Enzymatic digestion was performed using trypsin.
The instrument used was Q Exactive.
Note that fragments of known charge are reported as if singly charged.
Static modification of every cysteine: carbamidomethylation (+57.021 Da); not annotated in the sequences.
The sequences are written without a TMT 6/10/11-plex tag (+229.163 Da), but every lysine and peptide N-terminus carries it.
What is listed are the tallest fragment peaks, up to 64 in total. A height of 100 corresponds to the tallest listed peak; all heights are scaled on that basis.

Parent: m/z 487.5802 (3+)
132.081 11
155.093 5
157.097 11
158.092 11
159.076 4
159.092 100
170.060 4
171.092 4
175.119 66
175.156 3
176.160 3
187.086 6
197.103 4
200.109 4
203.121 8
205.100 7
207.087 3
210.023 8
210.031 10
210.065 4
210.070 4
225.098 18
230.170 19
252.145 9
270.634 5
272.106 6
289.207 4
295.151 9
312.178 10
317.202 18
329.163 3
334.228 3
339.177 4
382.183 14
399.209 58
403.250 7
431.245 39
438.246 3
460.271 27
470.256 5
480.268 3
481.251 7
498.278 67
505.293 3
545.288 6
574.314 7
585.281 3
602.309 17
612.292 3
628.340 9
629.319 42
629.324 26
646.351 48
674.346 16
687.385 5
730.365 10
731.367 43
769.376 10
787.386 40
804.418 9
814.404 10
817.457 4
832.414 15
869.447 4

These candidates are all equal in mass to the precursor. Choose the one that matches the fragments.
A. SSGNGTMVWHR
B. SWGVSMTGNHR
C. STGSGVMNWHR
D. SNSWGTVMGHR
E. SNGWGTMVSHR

Answer: E

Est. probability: 99%
Identified fragments: 159.092 -> imm W, 498.278 -> y4, 175.119 -> y1, 399.209 -> y3, 646.351 -> a4, 731.367 -> b5, 629.319 -> y5, 787.386 -> y7, 431.245 -> b2, 460.271 -> a3, 230.170 -> tag ion, 317.202 -> b1, 225.098 -> internal-SH, 674.346 -> b4, 832.414 -> b6, 382.183 -> y3-NH3, 158.092 -> y1-NH3, 814.404 -> b6-H2O, 312.178 -> y2, 730.365 -> y6, 769.376 -> y7-H2O, 295.151 -> y2-NH3, 804.418 -> a6, 403.250 -> a2, 481.251 -> y4-NH3, 470.256 -> b3-H2O, 159.076 -> internal-GT, 200.109 -> y3++, 197.103 -> internal-SH-CO, 289.207 -> a1, 612.292 -> y5-NH3, 207.087 -> internal-SH-H2O, 480.268 -> y4-H2O